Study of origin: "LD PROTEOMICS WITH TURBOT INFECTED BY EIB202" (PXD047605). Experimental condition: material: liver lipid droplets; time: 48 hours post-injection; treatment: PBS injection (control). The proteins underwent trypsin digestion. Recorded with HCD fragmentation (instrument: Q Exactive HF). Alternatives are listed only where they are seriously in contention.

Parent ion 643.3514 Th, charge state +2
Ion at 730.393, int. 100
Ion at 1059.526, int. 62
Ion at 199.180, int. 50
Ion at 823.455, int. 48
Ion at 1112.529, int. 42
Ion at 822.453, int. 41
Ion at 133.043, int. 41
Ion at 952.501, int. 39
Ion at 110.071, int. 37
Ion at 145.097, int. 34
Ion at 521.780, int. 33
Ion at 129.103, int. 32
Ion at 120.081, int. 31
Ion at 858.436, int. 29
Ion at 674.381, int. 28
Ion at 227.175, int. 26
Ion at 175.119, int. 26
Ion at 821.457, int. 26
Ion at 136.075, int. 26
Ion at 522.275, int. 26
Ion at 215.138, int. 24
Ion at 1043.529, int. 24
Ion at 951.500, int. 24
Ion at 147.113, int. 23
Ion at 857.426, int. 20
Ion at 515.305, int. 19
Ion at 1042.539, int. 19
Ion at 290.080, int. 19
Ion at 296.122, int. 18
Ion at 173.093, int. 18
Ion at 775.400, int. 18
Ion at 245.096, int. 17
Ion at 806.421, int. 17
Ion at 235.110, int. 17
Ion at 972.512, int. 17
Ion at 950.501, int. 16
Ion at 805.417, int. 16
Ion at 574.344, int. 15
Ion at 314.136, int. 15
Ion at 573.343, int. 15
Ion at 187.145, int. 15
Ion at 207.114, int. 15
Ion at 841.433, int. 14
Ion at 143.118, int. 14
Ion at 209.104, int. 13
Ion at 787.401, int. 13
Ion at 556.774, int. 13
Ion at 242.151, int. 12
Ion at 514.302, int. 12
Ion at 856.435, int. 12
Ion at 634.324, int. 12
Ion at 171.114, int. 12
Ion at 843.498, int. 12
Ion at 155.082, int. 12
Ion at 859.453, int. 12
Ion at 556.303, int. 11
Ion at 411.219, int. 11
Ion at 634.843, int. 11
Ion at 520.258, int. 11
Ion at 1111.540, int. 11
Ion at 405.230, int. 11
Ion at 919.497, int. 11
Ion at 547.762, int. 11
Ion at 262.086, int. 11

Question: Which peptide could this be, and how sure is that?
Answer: {"LLSNQPIDMVR": 0.99}

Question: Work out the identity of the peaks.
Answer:
y1	175.12
y3	405.23
y4	520.26
y6	730.39
y7	858.44
y8	972.51
y9	1059.53
b2	227.18
b5	556.30
y7-NH3	841.43
b4-NH3	411.22
a2	199.18
precursor-NH3++	634.84

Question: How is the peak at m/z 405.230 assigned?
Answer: You are looking at y3 at m/z 405.230, which corresponds to the last 3 residues (MVR), charge 1+.

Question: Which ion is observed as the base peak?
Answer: m/z 730.393 is identified as y6, representing the last 6 residues (PIDMVR), charge 1+.

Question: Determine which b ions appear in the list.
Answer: b2 and b5.

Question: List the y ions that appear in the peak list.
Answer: y1, y3, y4, y6, y7, y8 and y9.